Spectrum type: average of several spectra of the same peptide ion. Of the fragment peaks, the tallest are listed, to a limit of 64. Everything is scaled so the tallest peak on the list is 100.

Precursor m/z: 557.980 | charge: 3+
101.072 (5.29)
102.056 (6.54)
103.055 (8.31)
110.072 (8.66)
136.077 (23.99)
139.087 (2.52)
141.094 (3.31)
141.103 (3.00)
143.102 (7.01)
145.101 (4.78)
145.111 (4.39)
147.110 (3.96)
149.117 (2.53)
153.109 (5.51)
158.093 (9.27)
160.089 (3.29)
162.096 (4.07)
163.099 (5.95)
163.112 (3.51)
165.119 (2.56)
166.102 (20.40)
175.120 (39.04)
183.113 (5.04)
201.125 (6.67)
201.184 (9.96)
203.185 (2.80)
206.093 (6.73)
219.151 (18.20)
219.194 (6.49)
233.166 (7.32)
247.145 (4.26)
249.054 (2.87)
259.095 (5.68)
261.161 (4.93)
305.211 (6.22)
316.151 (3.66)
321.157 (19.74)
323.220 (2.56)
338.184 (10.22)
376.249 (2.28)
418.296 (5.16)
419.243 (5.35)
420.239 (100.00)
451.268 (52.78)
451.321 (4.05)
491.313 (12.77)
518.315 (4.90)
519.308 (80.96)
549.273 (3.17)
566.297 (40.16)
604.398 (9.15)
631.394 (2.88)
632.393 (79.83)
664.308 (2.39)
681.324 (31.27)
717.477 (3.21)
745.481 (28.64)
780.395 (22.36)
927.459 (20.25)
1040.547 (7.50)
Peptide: [iTRAQ8plex]-DVLLFVDN[Deamidated]IYR
Reliability: very high, 99%
Modifications: an iTRAQ 8-plex tag on the N-terminus and deamidation on N8; Intensity explained: 77%; Bond coverage: 10 of 10; Taxon: Escherichia coli
What each peak is:
- 136.077: immonium Y
- 158.093: y1-NH3
- 175.120: y1
- 219.151: internal FV-CO
- 233.166: internal LF-CO
- 247.145: internal FV
- 261.161: internal LF
- 305.211: cleaved tag
- 321.157: y2-NH3
- 338.184: y2
- 420.239: b1
- 451.268: y3
- 491.313: a2
- 519.308: b2
- 549.273: y4-NH3
- 566.297: y4
- 604.398: a3
- 632.393: b3
- 681.324: y5
- 717.477: a4
- 745.481: b4
- 780.395: y6
- 927.459: y7
- 1040.547: y8

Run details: Sample: Escherichia coli. The experiment used HCD for fragmentation.